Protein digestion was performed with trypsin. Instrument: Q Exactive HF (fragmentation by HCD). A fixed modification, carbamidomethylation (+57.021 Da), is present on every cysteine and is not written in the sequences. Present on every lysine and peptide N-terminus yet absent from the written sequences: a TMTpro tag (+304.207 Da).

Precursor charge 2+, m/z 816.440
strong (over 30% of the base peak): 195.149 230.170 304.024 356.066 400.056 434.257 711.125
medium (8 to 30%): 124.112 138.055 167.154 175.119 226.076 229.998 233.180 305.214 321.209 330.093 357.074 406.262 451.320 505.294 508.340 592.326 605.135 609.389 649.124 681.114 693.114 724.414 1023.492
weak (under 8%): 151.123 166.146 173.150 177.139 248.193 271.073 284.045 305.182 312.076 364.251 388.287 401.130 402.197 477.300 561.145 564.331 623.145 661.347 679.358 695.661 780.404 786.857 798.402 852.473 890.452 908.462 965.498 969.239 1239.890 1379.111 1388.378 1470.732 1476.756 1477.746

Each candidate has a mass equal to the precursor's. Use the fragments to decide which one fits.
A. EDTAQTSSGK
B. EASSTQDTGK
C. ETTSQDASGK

The peptide is EASSTQDTGK (B). Matched fragment ions of the b and y series: 3 for A, 12 for B and 3 for C.

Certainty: almost certain
Peaks accounted for:
- 305.21: cleaved tag
- 406.26: a1
- 434.26: b1
- 451.32: y1
- 477.30: a2
- 505.29: b2
- 508.34: y2
- 564.33: a3
- 592.33: b3
- 609.39: y3
- 661.35: b4-H2O
- 679.36: b4
- 724.41: y4
- 780.40: b5
- 852.47: y5
- 890.45: b6-H2O
- 908.46: b6
- 1023.49: b7